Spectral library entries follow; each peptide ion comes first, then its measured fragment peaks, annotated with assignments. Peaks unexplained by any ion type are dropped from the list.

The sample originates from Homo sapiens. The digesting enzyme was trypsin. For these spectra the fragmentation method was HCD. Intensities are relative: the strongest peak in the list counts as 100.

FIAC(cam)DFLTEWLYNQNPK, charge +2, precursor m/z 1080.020
120.08	90	F immonium
129.10	11	y1-H2O
133.04	16	C(cam) immonium
136.08	11	Y immonium
147.11	19	y1
232.08	13	internal AC(cam)
233.17	100	a2
243.11	16	internal NQ
244.17	42	y2
261.16	95	b2
276.06	38	internal C(cam)D
332.20	15	b3
347.10	50	internal AC(cam)D
357.15	11	internal NQN
358.21	20	y3
376.19	11	internal DFL
423.14	36	internal C(cam)DF
469.24	20	y4-NH3
486.27	12	y4
583.28	16	y5-NH3
600.31	36	y5
607.25	12	b5
763.37	42	y6
876.45	16	y7
1062.55	21	y8
1292.64	14	y10
Posterior probability: 99%

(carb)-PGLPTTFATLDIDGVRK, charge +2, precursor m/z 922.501
141.07	4	b1
183.15	7	internal LP-CO
198.09	77	b2
211.14	5	internal LP
283.17	40	a3
311.17	20	b3
459.30	25	y4
687.41	8	y6
767.41	49	y14++
802.43	7	y7
1016.57	11	y9
1087.62	8	y10
1234.68	8	y11
1533.83	100	y14
Posterior probability: 99%